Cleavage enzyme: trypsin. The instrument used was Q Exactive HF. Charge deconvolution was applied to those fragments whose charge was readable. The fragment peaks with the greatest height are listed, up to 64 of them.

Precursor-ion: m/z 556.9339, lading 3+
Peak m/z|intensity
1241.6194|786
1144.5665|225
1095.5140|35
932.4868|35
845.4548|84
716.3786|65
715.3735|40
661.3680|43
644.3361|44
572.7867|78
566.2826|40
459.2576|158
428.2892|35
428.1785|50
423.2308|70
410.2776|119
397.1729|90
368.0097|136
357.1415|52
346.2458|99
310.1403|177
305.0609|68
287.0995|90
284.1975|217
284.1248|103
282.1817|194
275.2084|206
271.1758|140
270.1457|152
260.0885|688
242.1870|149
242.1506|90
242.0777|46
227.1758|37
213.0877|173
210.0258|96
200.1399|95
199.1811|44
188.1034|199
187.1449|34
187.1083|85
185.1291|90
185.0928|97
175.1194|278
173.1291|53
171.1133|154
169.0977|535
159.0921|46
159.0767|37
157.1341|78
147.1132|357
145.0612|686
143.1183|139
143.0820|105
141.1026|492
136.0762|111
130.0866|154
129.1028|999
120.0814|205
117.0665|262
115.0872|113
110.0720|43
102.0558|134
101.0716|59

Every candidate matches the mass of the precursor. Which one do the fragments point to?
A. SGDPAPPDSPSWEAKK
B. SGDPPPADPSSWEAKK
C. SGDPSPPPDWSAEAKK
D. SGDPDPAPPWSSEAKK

Choice A, SGDPAPPDSPSWEAKK. The counts of b and y ions that match are 14 for A, 8 for B, 6 for C and 7 for D.

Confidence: 0.99
Assigned peaks: 102.0558 [imm. E]; 117.0665 [a2]; 129.1028 [y1-18]; 130.0866 [y1-17]; 145.0612 [b2]; 147.1132 [y1]; 159.0921 [imm. W]; 242.0777 [b3-18]; 260.0885 [b3]; 275.2084 [y2]; 284.1248 [int. DPA]; 310.1403 [int. PPD]; 346.2458 [y3]; 357.1415 [b4]; 397.1729 [int. PPDS]; 423.2308 [y7^2+]; 428.1785 [b5]; 572.7867 [y10^2+]; 644.3361 [y5-17]; 661.3680 [y5]; 845.4548 [y7]; 932.4868 [y8]; 1144.5665 [y10]; 1241.6194 [y11]